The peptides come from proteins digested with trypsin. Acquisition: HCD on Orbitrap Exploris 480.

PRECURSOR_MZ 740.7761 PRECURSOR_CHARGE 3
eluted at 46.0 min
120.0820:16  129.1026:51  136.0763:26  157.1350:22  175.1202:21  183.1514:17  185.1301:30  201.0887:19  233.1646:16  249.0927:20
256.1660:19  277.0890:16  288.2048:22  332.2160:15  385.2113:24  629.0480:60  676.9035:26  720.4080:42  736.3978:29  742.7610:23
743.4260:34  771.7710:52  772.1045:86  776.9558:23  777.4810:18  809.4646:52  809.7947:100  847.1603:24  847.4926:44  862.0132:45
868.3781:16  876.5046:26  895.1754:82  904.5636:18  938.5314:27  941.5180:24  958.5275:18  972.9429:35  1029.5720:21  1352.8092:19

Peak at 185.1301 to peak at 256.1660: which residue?
Between the peaks lies a gap of 71.0359, matching alanine (A), for which the residue mass is 71.0371.

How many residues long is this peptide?
22 residues.

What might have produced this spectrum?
{"ALAELGIISPLLAAGIGKEDIR": 0.99}

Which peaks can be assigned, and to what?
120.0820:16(none)  129.1026:51(none)  136.0763:26(none)  157.1350:22(a2)  175.1202:21(y1)  183.1514:17(none)  185.1301:30(b2)  201.0887:19(none)  233.1646:16(none)  249.0927:20(none)
256.1660:19(b3)  277.0890:16(none)  288.2048:22(y2)  332.2160:15(none)  385.2113:24(b4)  629.0480:60(none)  676.9035:26(y13 2+)  720.4080:42(y14 2+)  736.3978:29(none)  742.7610:23(none)
743.4260:34(none)  771.7710:52(none)  772.1045:86(none)  776.9558:23(y15 2+)  777.4810:18(none)  809.4646:52(none)  809.7947:100(none)  847.1603:24(none)  847.4926:44(none)  862.0132:45(y17 2+)
868.3781:16(none)  876.5046:26(none)  895.1754:82(none)  904.5636:18(none)  938.5314:27(none)  941.5180:24(y9-NH3)  958.5275:18(y9)  972.9429:35(none)  1029.5720:21(y10)  1352.8092:19(y13)

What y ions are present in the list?
y1, y2, y9, y10, y13, y14, y15 and y17.

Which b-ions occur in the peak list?
b2, b3 and b4.

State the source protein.
ATP-dependent sacrificial sulfur transferase LarE (larE, A0A4V0YQQ0, Solidesulfovibrio carbinolicus), residues 149 to 170.